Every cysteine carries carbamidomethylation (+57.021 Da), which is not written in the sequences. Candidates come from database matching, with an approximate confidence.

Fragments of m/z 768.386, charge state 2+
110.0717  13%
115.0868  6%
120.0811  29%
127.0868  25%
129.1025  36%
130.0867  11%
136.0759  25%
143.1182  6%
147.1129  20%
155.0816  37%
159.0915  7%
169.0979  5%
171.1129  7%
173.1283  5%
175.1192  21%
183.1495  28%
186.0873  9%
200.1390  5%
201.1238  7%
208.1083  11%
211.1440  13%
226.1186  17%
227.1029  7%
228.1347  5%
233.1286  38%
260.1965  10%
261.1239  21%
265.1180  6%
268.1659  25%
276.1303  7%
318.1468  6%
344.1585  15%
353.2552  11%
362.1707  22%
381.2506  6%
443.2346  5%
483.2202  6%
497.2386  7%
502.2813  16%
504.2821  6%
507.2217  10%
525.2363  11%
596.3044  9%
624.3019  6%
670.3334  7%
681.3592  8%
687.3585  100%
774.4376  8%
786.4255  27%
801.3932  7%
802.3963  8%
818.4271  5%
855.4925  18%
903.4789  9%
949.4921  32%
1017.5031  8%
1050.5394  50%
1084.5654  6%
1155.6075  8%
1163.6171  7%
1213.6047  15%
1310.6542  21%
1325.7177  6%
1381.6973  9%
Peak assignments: F immonium at 120.0811; a2 at 127.0868; Y immonium at 136.0759; b2 at 155.0816; int(PA) at 169.0979; y1 at 175.1192; b3-H2O at 208.1083; b3 at 226.1186; int(PY-CO) at 233.1286; int(PY) at 261.1239; int(YT) at 265.1180; int(PYT-H2O) at 344.1585; int(PYT) at 362.1707; y5 at 443.2346; int(PYTY) at 525.2363; int(PYTYV) at 624.3019; y7-NH3 at 670.3334; y7 at 687.3585; y8 at 786.4255; y9 at 949.4921; y10 at 1050.5394; y11 at 1213.6047; y12 at 1310.6542; y13 at 1381.6973
Candidate sequences:
1. GPAPYTYVPFGGGPR: very high, 99%
Mods: none
Observed mass: 1534.757 Da
Peptide ends: one end was not made by the enzyme

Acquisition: For digestion, trypsin was used. Instrument of acquisition: Q Exactive.